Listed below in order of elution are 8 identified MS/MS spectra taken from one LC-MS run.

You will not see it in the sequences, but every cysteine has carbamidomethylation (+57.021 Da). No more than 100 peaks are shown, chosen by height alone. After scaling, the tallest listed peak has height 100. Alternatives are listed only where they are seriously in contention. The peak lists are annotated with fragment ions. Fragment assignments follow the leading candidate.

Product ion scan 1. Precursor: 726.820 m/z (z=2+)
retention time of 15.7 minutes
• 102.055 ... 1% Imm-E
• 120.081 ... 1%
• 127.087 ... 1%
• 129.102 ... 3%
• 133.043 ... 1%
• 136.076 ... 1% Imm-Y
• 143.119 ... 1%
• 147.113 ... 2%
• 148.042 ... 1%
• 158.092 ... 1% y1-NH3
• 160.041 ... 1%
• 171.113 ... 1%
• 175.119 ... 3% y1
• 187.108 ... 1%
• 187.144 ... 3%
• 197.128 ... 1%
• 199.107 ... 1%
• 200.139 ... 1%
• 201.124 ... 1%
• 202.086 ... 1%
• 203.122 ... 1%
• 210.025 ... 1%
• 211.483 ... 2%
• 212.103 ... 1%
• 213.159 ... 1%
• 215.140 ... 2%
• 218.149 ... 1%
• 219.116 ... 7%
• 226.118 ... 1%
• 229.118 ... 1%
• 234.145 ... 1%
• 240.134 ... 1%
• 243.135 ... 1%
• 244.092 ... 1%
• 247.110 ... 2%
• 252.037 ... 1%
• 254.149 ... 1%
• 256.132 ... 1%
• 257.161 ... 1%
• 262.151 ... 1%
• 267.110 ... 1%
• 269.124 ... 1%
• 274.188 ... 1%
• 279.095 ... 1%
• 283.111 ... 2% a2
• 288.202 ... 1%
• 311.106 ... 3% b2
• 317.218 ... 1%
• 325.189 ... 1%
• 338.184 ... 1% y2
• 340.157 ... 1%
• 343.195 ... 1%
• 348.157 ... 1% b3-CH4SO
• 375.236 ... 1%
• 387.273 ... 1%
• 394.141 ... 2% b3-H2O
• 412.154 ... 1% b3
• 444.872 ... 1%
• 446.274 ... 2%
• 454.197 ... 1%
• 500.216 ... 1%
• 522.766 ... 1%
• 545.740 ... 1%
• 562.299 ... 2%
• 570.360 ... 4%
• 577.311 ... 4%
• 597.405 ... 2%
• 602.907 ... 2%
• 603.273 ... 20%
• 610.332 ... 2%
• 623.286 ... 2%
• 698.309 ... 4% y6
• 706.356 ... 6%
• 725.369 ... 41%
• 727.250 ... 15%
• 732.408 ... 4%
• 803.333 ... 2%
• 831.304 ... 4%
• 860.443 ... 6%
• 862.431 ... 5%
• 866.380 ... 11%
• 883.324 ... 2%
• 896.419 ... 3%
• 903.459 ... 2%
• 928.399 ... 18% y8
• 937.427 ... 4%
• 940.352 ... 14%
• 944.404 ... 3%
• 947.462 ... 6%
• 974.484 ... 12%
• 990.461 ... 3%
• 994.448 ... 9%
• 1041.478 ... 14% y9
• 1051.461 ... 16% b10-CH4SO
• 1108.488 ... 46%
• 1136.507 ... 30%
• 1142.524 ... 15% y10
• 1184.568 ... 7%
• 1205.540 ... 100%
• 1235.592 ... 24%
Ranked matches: {"M[Oxidation]YTLTESGSEYR": 0.90}
Matched intensity: 15%
Residues whose order the peaks leave open: M1-Y2, T5-E6, S7-E10

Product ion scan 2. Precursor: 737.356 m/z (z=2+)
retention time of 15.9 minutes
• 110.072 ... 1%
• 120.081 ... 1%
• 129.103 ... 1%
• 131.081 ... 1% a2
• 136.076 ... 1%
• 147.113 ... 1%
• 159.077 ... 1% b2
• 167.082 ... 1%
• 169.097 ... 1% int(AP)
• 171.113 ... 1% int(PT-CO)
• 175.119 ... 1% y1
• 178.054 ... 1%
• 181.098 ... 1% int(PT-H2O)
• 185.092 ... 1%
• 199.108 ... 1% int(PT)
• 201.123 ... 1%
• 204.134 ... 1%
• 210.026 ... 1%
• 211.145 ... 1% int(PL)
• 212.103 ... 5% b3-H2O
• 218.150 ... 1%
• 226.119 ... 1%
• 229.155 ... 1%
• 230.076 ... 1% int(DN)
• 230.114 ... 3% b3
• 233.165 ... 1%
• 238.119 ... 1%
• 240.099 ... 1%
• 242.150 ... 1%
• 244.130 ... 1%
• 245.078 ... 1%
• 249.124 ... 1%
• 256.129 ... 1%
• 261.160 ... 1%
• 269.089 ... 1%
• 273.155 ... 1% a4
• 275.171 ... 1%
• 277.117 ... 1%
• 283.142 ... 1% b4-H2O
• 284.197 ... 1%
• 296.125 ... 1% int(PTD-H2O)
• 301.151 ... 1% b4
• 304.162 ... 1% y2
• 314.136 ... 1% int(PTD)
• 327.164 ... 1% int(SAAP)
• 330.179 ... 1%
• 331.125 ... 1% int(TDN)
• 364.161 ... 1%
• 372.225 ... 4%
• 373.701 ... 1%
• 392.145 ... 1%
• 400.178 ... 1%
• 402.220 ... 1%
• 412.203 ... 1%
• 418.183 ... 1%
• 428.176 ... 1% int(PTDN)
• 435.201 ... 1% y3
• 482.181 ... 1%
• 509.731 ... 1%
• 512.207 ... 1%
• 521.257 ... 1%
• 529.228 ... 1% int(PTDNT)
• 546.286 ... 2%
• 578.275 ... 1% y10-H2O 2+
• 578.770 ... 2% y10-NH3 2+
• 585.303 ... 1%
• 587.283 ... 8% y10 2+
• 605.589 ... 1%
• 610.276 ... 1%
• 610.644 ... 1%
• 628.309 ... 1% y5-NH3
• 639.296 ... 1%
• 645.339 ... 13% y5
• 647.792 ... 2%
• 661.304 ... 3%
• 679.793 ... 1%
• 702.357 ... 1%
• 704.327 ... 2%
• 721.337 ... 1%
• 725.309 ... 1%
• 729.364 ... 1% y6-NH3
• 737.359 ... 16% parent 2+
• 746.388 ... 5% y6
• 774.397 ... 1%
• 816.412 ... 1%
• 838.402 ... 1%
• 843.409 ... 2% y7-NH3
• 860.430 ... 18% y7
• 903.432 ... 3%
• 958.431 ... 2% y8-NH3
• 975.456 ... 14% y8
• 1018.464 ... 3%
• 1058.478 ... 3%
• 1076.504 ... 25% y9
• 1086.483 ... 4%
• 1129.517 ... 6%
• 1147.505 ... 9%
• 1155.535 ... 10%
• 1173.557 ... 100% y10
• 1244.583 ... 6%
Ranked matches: {"ASAAPTDNTPLMER": 0.99}
Matched intensity: 74%
Residues whose order the peaks leave open: A1-S2, P10-L11

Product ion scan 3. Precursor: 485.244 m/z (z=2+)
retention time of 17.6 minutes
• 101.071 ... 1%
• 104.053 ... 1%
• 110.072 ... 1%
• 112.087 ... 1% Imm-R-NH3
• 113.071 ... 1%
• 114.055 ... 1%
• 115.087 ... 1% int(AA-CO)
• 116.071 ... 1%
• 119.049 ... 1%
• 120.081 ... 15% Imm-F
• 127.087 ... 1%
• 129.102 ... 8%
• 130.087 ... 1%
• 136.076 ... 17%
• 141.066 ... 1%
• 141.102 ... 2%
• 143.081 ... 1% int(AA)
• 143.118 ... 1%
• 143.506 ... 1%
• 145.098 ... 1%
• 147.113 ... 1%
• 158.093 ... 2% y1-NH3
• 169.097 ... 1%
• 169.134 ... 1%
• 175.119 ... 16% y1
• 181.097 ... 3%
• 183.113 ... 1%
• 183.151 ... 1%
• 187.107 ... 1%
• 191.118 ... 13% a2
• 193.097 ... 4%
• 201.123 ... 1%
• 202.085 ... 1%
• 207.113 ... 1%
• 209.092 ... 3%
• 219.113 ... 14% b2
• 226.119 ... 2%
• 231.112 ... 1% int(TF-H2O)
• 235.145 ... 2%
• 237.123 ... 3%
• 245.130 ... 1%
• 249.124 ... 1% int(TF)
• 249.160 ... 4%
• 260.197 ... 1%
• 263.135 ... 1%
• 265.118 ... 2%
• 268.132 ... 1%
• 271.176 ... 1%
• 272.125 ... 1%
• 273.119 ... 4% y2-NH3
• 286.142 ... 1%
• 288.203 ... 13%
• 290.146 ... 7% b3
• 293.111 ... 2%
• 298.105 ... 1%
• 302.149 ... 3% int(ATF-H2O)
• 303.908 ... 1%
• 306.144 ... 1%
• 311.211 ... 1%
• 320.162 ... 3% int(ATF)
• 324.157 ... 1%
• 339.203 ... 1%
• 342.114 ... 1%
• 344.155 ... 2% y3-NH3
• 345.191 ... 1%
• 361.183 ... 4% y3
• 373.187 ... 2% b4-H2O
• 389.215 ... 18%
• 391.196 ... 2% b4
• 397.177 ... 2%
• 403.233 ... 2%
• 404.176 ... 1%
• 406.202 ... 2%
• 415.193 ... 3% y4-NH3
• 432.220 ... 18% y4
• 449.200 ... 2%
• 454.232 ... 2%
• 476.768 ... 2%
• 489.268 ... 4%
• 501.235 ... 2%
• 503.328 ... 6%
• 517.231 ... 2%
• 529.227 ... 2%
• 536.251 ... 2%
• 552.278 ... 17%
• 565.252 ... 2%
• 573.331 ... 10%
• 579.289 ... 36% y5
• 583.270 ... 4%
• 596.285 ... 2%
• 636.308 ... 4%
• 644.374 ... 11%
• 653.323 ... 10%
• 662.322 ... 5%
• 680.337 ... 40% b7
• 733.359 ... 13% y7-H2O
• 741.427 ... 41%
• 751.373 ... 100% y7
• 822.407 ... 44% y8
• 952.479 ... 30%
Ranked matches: {"FAATFAADR": 0.99}
Matched intensity: 56%
Residues whose order the peaks leave open: none

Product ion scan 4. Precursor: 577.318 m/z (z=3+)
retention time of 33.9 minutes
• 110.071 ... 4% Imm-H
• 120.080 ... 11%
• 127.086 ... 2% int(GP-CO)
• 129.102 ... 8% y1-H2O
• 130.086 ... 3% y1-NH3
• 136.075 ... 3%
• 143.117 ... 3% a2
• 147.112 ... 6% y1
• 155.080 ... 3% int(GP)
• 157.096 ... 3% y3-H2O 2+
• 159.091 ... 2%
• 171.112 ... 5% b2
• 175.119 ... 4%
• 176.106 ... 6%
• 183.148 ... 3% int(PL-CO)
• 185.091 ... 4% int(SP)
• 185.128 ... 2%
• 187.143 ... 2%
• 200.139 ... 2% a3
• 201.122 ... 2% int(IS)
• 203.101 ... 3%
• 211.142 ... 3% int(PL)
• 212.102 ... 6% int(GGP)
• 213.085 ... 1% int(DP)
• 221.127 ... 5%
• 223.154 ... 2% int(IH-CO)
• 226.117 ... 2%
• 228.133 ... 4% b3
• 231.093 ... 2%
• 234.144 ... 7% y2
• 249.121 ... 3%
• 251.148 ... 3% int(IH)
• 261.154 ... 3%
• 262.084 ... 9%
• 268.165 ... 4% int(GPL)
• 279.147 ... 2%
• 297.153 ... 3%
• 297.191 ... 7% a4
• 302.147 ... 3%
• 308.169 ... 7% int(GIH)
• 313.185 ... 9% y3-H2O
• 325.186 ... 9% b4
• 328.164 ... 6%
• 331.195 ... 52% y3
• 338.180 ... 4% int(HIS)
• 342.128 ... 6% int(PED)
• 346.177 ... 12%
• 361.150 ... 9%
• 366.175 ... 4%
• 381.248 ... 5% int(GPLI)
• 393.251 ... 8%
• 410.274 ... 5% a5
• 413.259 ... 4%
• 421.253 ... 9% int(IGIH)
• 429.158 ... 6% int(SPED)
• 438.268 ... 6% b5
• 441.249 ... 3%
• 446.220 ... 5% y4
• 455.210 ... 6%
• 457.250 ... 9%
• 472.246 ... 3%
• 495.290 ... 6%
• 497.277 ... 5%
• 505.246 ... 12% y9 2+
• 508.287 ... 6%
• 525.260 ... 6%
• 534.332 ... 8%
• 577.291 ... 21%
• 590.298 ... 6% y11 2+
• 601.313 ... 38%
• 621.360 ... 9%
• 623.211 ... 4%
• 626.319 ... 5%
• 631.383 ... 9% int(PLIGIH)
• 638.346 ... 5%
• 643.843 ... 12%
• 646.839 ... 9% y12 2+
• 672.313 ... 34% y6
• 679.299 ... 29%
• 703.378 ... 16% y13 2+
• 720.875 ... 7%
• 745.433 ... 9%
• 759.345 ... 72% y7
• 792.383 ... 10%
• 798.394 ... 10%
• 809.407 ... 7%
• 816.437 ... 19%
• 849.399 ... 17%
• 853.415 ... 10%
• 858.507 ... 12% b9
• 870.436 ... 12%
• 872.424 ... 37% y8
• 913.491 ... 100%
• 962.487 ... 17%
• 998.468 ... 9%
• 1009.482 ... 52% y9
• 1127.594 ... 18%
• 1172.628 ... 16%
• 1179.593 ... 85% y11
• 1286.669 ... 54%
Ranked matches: {"LGGPLIGIHISPEDPSK": 0.99}
Matched intensity: 48%
Residues whose order the peaks leave open: L1-G2, G7-I8, P12-E13

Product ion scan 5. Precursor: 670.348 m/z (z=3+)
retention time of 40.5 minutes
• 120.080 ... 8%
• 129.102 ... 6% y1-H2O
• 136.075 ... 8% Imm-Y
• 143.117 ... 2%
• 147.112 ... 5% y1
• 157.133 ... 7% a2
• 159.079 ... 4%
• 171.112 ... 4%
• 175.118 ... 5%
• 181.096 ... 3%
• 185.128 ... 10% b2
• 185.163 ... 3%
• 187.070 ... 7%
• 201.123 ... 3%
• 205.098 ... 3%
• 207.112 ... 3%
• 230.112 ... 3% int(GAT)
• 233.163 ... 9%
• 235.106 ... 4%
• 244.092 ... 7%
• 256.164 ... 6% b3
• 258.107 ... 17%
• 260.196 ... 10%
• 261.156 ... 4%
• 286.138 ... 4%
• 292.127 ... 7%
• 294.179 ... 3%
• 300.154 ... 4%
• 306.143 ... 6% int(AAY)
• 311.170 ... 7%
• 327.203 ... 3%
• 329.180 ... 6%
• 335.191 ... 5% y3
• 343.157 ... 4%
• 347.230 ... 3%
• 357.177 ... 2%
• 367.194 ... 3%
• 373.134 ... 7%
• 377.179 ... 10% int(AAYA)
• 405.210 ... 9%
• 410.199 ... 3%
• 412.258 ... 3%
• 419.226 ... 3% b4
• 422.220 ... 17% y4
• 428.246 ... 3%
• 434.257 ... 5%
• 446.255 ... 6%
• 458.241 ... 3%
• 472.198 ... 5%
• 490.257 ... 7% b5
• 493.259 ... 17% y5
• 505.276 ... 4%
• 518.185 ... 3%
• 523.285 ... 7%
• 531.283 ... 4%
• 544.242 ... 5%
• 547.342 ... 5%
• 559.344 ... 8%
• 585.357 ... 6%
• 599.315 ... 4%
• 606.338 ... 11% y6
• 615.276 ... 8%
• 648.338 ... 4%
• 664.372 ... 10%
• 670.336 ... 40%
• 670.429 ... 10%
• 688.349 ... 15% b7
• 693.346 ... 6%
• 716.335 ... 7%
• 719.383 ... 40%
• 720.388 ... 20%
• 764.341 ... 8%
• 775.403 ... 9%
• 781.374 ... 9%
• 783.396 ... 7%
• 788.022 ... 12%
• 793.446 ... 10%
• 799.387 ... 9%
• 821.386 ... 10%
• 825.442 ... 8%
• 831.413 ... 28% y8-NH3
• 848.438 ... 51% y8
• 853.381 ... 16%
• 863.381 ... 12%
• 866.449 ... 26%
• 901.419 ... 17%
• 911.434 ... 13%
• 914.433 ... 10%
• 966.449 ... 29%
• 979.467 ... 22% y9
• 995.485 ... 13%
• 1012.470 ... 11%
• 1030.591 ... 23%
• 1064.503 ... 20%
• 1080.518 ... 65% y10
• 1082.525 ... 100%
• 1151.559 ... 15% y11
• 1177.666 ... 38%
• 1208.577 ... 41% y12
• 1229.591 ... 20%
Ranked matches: {"IAAYAPTLGATMQNIASSTK": 0.99}
Matched intensity: 31%
Residues whose order the peaks leave open: I1-A2, P6-T7, Q13-N14, S18-T19

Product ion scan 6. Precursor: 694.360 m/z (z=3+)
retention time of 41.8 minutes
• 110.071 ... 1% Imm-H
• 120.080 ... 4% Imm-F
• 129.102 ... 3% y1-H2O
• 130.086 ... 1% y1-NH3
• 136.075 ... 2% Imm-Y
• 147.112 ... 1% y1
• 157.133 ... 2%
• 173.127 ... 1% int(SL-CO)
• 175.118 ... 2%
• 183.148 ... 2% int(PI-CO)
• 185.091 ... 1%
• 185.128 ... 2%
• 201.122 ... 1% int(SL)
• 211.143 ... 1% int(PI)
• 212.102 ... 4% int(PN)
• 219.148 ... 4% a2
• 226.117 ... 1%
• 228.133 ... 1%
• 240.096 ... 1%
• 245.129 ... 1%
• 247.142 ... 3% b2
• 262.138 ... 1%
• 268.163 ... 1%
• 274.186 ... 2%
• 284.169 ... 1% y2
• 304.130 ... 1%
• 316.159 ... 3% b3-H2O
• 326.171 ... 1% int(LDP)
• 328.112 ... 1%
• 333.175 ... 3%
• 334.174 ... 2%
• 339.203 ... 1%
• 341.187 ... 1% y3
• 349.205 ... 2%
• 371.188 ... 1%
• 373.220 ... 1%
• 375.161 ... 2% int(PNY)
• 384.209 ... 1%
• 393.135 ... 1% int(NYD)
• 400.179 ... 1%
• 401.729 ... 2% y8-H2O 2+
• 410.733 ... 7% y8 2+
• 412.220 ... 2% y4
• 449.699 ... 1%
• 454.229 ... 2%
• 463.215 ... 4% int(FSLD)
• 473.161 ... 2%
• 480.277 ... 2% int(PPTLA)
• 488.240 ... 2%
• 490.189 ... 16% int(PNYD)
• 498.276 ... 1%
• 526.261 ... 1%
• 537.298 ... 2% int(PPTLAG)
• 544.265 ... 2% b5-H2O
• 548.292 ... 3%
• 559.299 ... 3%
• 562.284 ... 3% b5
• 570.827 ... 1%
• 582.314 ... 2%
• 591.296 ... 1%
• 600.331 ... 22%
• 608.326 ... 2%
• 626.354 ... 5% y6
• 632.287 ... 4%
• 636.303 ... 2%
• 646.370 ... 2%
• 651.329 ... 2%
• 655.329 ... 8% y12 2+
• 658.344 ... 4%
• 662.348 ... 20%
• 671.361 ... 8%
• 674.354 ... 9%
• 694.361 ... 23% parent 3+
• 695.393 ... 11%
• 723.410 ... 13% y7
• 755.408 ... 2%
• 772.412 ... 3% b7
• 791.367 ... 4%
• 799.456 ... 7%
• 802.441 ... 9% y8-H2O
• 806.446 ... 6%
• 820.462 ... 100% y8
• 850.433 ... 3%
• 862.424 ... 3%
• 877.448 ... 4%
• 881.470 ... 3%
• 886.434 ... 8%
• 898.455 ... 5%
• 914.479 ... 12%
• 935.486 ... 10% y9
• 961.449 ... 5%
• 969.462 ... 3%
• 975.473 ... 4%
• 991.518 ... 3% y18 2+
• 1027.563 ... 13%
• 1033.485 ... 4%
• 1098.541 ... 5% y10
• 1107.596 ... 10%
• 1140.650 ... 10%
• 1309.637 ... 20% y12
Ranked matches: {"VFSLDPIPNYDPPTLAGHK": 0.99}
Matched intensity: 54%
Residues whose order the peaks leave open: S3-D5, P6-I7, P8-N9, T14-L15
Looks chimeric with: LAVGM[Oxidation]PFKDVATSDAILLDKAPGIADK/4 at m/z 693.87, with b2 185.128, y2 262.138, y3 333.175, y6 600.331, y8 799.456, y10 1027.563, y11 1140.650

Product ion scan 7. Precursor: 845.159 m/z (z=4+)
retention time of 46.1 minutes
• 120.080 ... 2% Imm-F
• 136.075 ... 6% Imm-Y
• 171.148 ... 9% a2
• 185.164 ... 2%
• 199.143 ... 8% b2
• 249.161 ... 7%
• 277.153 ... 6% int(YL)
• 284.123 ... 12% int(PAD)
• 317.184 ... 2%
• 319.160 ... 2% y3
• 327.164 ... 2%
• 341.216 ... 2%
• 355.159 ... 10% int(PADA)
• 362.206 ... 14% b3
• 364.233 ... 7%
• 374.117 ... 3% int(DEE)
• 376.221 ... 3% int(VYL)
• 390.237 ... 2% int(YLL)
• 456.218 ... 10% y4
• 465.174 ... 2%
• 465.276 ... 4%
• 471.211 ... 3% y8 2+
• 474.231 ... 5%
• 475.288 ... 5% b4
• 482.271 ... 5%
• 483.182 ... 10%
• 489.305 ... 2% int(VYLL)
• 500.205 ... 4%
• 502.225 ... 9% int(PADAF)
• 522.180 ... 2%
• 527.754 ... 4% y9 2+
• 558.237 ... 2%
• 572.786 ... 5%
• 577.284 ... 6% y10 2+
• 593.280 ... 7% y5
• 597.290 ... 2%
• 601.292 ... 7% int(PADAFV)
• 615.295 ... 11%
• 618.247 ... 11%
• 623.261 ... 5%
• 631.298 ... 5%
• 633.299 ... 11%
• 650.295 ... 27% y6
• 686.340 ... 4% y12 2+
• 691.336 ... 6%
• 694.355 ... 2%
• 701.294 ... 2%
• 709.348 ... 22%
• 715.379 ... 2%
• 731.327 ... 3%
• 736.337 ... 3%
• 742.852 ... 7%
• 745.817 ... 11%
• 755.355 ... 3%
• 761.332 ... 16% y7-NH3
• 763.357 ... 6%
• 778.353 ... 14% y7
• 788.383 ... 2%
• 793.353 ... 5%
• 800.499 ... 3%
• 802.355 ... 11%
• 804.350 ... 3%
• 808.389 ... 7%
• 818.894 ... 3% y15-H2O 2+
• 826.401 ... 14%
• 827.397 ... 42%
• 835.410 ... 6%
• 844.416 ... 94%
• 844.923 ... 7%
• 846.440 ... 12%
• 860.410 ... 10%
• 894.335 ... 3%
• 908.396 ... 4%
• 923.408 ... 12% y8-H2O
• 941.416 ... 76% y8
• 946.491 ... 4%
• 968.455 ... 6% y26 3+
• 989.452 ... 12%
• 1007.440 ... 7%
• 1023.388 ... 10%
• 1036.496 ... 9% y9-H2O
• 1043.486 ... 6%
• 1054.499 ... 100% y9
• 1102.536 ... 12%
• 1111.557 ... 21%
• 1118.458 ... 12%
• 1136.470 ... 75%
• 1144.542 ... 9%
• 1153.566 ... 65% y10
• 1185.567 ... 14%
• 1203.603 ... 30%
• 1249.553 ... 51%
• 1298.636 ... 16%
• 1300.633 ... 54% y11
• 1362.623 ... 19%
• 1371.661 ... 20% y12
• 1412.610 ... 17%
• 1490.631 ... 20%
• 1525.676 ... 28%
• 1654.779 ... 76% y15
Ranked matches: {"VVYLLGSDDFKDEEIPADAFVIYQGHHGDK": 0.90}
Matched intensity: 45%
Residues whose order the peaks leave open: L5-I15, P16-D18, G28-K30

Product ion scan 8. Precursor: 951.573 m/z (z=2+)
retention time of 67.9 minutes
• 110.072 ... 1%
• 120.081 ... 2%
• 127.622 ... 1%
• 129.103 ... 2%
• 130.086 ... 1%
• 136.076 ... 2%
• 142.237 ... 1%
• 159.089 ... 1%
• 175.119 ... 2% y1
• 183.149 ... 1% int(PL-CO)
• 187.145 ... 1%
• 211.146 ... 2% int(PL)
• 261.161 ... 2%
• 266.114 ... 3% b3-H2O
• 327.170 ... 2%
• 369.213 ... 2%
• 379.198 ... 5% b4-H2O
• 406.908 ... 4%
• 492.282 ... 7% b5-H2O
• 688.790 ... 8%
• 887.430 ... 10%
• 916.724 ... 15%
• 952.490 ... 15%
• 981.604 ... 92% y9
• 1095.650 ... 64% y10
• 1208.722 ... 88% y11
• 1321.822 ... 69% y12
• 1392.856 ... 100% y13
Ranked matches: {"EGPLLALLNPLTLITAPR": 0.90}
Matched intensity: 86%
Residues whose order the peaks leave open: E1-L5, P10-P17

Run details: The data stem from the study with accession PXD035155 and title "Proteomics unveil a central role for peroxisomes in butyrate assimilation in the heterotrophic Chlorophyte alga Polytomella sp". The specimen is from Polytomella sp. SAG 198.80. Protease for the digest: trypsin. Acquisition was done on Q Exactive HF.